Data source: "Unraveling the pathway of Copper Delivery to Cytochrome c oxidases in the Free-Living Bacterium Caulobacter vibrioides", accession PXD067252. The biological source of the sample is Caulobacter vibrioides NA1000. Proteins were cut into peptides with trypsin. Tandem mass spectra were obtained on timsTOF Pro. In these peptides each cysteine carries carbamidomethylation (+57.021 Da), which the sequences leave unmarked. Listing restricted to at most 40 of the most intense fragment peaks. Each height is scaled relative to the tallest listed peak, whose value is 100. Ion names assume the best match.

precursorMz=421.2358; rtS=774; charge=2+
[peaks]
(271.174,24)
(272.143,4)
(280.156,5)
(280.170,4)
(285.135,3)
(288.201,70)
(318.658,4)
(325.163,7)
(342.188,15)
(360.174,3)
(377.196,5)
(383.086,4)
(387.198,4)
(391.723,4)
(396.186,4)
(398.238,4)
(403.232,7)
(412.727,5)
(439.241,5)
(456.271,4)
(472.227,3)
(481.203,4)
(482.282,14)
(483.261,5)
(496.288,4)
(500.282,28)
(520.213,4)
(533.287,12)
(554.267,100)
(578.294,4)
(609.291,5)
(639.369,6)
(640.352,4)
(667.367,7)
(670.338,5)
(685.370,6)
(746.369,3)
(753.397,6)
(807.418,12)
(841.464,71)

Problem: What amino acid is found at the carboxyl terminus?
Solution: Arginine [R].

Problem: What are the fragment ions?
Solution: 288.201 = y2, 403.232 = y3, 500.282 = y4, 342.188 = b3, 439.241 = b4, 554.267 = b5, 271.174 = y2-NH3, 753.397 = y6-NH3, 325.163 = b3-NH3, 841.464 = parent

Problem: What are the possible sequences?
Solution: ANRPDLR
Confidence: probable, 90%

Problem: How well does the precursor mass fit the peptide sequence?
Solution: Theoretical m/z 421.2356; mass error +0.5 ppm.

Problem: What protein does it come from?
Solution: Formamidopyrimidine-DNA glycosylase (mutM, B8GVY4), residues 28 to 34.